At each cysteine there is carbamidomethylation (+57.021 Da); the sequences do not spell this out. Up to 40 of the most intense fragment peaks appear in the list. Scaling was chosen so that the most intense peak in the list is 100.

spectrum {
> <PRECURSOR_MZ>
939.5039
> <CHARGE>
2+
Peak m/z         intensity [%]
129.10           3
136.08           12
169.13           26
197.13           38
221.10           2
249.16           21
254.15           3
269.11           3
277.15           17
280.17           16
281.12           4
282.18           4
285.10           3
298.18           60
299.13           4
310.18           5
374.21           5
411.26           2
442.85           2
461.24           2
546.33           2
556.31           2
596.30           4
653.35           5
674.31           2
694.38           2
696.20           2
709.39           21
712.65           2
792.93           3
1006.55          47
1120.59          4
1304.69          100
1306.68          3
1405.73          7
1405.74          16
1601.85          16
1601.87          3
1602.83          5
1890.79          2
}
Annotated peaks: 129.10 is y1-H2O+; 136.08 is imm Y; 169.13 is internal PV-CO; 197.13 is internal PV; 249.16 is a2+; 277.15 is b2+; 280.17 is internal PVT-H2O; 281.12 is internal PSN-H2O; 298.18 is internal PVT; 299.13 is internal PSN; 310.18 is y2+; 374.21 is b3+; 461.24 is internal YPVT; 556.31 is b5-H2O+; 596.30 is internal PVTPSN; 709.39 is y7+; 792.93 is y16-NH3++; 1006.55 is y10+; 1120.59 is y11+; 1304.69 is y13+; 1405.73 is y14+; 1601.85 is y16+
Proposed peptide: IYPVTPSNPTVGGLTAYK (high)
PTMs: none; Precursor mass error: -0.1 ppm; Backbone bonds with an ion: 8 of 17; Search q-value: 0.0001; Protein match: Acetyl-CoA synthetase (ADP-forming) (NVIE_024650, A0A060HJJ1); Taxon: Nitrososphaera viennensis; Observed mass: 1876.993 Da; Order taken from the database: I1-Y2, P6-S7, P9-V11, G12-A16, Y17-K18

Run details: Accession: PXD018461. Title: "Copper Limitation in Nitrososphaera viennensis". organism=Nitrososphaera viennensis EN76. Experimental condition: strain: EN76; material: cells; treatment: copper limitation (TETA chelator); time: 13 days; extract: TRIzol protein extract. The proteins had been digested by trypsin. Measurements were performed with Q Exactive Plus as the instrument. Note that fragments of known charge are reported as if singly charged.